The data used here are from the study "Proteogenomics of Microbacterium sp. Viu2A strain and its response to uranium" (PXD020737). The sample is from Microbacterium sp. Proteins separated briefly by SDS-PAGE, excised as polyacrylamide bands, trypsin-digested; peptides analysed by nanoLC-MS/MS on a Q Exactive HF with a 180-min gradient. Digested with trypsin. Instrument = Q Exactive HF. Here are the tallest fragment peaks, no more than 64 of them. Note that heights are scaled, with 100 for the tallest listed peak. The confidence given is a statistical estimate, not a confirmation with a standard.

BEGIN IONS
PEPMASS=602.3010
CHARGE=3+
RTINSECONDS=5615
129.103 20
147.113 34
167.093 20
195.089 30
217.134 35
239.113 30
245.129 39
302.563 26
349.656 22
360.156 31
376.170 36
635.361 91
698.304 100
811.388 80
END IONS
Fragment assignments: 129.103 -> y1-H2O; 147.113 -> y1; 217.134 -> PF-CO internal; 239.113 -> b2; 245.129 -> PF internal; 349.656 -> b6++; 360.156 -> PFD internal; 376.170 -> PFM internal; 635.361 -> y5; 698.304 -> b6; 811.388 -> b7
Hits:
1. THMRGDLPFDPFMIK	very likely
Modifications: none | Molecular formula: C82H125N21O21S2 | Calculated mass: 1803.8800 Da | Measured neutral mass: 1803.881 Da | Order not shown by the fragments: T1-H2, M3-D6, P8-D10, P11-I14